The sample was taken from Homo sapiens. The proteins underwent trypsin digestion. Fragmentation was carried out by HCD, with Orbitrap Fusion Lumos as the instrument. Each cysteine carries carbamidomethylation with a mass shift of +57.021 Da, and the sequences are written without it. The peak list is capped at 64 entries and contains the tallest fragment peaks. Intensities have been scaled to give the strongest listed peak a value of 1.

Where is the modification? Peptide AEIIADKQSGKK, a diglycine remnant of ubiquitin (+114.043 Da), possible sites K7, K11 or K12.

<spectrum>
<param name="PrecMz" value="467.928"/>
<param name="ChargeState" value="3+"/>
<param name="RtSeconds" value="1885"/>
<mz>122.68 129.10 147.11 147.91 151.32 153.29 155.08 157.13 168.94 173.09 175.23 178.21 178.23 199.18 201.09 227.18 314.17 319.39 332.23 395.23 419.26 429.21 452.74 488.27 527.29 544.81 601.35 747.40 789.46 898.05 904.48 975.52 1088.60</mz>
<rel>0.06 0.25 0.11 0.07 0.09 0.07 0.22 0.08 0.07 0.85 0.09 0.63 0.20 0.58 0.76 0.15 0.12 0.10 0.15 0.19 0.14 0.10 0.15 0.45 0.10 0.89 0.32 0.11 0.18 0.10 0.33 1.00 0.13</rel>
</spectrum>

K7 bears the modification, and the peptide is AEIIADK[+114.0429]QSGKK. Placement on K7 fits y_3 at 332.23 and y_4 at 419.26; placement on K11 does not. Putting the modification on K7 matches y_1 at 147.11, y_3 at 332.23 and y_4 at 419.26; putting it on K12 does not.

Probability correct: 99%
Explained peaks:
- y_1, 147.11
- y_3, 332.23
- y_4, 419.26
- y_6, 789.46
- y_6^2+, 395.23
- y_7, 904.48
- y_7^2+, 452.74
- y_8, 975.52
- y_8^2+, 488.27
- y_9, 1088.60
- y_9^2+, 544.81
- y_10^2+, 601.35
- b_2, 201.09
- b_3, 314.17
- y_1-18, 129.10
- a_2, 173.09
- internal-II-28, 199.18
- internal-II, 227.18
- internal-ADK[+114.0429], 429.21